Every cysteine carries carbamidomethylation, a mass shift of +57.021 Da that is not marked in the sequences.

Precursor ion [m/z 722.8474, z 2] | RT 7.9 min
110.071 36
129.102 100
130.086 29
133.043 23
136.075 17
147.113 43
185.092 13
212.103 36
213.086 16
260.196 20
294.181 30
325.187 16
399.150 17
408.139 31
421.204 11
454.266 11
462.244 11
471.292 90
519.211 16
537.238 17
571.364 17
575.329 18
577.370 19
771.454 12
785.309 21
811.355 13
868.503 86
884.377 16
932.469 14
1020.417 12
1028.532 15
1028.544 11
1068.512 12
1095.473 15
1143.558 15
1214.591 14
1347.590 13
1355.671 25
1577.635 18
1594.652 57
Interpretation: ETADCPGHGLLFK [99%]
Mods: only the fixed ones
Elemental formula: C63H97N17O20S
Calculated mass: 1443.6816 Da
Precursor mass error: -1.0 ppm
Matched intensity: 49%
Backbone bonds with an ion: 8 of 12
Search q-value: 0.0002
Precursor neutral mass: 1443.680 Da
Order not shown by the fragments: E1-T2, G7-H8, G9-L11
Fragment matches: y1-H2O (129.102); y8 (868.503); y1 (147.113); H immonium (110.071); y2 (294.181); y1-NH3 (130.086); C(cam) immonium (133.043); y5 (577.370); int PGHGLL (575.329); b4-H2O (399.150); b2-H2O (213.086); y10 (1143.558); y9 (1028.532); y11 (1214.591); b10-H2O (1020.417); y7 (771.454); int PGHGL (462.244)

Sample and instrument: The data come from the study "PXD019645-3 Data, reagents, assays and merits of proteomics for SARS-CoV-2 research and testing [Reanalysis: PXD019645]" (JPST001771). Proteolytic enzyme: trypsin. Mass spectrometer used: Orbitrap Fusion Lumos.